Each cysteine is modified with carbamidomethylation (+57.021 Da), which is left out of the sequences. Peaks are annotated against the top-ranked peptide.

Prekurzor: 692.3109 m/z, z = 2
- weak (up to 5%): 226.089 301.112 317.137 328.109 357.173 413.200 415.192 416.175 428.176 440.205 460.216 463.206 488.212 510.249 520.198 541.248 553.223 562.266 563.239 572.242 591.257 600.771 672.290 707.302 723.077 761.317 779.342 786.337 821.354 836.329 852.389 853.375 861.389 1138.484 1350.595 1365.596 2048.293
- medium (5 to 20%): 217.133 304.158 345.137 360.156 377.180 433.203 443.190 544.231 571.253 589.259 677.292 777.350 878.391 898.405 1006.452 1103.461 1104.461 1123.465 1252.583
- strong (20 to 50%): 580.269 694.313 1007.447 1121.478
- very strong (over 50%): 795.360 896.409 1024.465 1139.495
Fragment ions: 217.133 a2 | 304.158 y2 | 345.137 int DQT | 357.173 int LDQ | 360.156 b3 | 415.192 y3-18 | 416.175 y3-17 | 433.203 y3 | 488.212 b4 | 520.198 int NFEE | 562.266 y4-18 | 563.239 y4-17 | 571.253 b5-18 | 572.242 b5-17 | 580.269 y4 | 589.259 b5 | 677.292 y5-17 | 694.313 y5 | 777.350 y6-18 | 786.337 b7-18 | 795.360 y6 | 878.391 y7-18 | 896.409 y7 | 1006.452 y8-18 | 1007.447 y8-17 | 1024.465 y8 | 1121.478 y9-18 | 1139.495 y9 | 1252.583 y10
Putative peptide: MLDQTTNFEER, confident, 99%
Modified residues: none | Calculated mass: 1382.6136 Da | Error: -4.6 ppm | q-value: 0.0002 | Protein match: Smoothelin (Smtn, Q921U8) | Location: 593-603 | Measured neutral mass: 1382.607 Da

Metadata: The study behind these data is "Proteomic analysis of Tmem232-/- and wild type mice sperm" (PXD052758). The sample analysed here came from Mus musculus. The sample: material: sperm from caudal epididymis; time: 8 weeks old; multiplexed genotypes: Tmem232 knockout and wild type. The proteins were cleaved with trypsin. MS used: timsTOF Pro. These are deconvoluted peaks, so an ion of higher charge, the precursor included, can appear at its 1+ m/z.